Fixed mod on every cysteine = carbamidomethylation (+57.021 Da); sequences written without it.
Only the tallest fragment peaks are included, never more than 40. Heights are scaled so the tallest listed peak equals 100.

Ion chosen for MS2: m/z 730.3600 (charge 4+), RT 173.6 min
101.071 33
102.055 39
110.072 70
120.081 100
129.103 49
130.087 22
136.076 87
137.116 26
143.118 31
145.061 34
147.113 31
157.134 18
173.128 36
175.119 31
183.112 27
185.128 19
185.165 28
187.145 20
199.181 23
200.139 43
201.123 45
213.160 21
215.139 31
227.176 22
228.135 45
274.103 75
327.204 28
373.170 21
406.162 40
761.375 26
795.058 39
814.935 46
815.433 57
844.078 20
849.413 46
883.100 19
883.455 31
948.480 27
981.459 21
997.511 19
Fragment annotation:
y1 +R: 175.119
y14(2+): 814.935
y15(2+) +H: 883.455
y17(2+) +VE: 997.511
y19(3+) +CQ: 761.375
y20(3+) +T: 795.058
y21(3+) +Y: 849.413
b2 +SG: 145.061
b3 +E: 274.103
b4 +V: 373.170
imm. Q: 101.071
imm. E: 102.055
imm. H: 110.072
imm. Y: 136.076
y14(2+) M+1: 815.433
Leading candidate: SGEVYTCQVEHPSVMSPLTVEWRAR (probable)
Modified residues: only the fixed ones
Calculated monoisotopic mass: 2917.3851 Da
Mass error: +8.8 ppm
Explained intensity: 45%
Precursor neutral mass: 2917.411 Da
Stretches of unproven order: S1-G2, C7-Q8, V9-E10, P12-A24

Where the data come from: The sample analysed here came from Homo sapiens. Formalin-fixed paraffin-embedded tumor tissues from 20 patients with diffuse large B-cell lymphoma were profiled by super-SILAC spike-in proteomics with hybrid label-free quantification to test whether protein expression segregates the cell-of-origin subtypes (ABC vs GCB). Each patient sample was fractionated into six strong anion exchange fractions, and support vector machines were used to select discriminating proteins. Sample details: material: formalin-fixed paraffin-embedded tumor tissue; clinical group: diffuse large B-cell lymphoma; mixed: patient tumor and super-SILAC cell line standard; extract: tryptic peptides, strong anion exchange fractionation. Fragmentation used: HCD.